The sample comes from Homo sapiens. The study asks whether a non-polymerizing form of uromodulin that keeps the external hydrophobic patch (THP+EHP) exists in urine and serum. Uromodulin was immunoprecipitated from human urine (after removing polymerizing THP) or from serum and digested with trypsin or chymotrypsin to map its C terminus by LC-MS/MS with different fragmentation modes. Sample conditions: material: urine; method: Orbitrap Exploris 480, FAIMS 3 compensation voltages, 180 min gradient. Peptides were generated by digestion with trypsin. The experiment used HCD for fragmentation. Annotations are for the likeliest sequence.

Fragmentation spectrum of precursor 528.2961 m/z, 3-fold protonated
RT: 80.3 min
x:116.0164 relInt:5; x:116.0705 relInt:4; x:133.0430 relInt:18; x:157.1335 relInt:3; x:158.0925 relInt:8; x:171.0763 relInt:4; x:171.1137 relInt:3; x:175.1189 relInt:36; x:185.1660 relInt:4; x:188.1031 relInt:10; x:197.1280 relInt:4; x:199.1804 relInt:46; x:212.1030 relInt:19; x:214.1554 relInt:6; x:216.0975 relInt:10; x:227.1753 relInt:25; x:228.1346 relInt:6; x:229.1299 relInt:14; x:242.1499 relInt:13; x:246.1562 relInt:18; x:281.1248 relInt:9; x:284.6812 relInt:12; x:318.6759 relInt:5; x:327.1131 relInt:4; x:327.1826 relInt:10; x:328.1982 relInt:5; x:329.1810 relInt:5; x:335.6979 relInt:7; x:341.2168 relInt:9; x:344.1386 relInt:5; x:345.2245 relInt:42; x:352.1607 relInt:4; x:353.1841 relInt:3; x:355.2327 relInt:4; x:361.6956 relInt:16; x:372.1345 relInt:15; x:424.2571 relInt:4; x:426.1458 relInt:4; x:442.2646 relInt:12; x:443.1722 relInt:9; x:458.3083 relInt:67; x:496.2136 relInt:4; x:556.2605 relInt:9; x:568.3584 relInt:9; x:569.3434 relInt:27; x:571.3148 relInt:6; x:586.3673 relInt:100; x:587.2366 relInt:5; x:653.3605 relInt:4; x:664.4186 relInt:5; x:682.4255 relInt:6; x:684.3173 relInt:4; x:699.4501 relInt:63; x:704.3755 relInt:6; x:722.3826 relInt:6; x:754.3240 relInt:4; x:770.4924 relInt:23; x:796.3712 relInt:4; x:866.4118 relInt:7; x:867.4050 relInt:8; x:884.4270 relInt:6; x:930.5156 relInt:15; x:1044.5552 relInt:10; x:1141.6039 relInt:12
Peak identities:
175.1189 → y(1)
246.1562 → y(2)
345.2245 → y(3)
458.3083 → y(4)
586.3673 → y(5)
699.4501 → y(6)
770.4924 → y(7)
930.5156 → y(8)
1044.5552 → y(9)
1141.6039 → y(10)
571.3148 → y(10)++
227.1753 → b(2)
341.2168 → b(3)
442.2646 → b(4)
653.3605 → b(6)
884.4270 → b(8)
158.0925 → y(1)-NH3
229.1299 → y(2)-NH3
328.1982 → y(3)-NH3
569.3434 → y(5)-NH3
682.4255 → y(6)-NH3
424.2571 → b(4)-H2O
796.3712 → b(7)-NH3
866.4118 → b(8)-H2O
867.4050 → b(8)-NH3
199.1804 → a(2)
171.1137 → internal VA
188.1031 → internal NT-CO
212.1030 → internal PN
214.1554 → internal LQ-CO
216.0975 → internal NT
228.1346 → internal LN
242.1499 → internal LQ
329.1810 → internal LNT
355.2327 → internal LQI
372.1345 → internal PNC[+57.0215]
443.1722 → internal PNC[+57.0215]A
684.3173 → internal PNC[+57.0215]ALQ
133.0430 → immonium C(cam)
Top hit: ILNTPNC[+57.0215]ALQIVAR
How sure: very high, 99%
PTMs: carbamidomethylation on C7 | Error: +0.2 ppm | Matched intensity: 82% | Neutral mass: 1581.866 Da | Order not fixed by the main ion series: none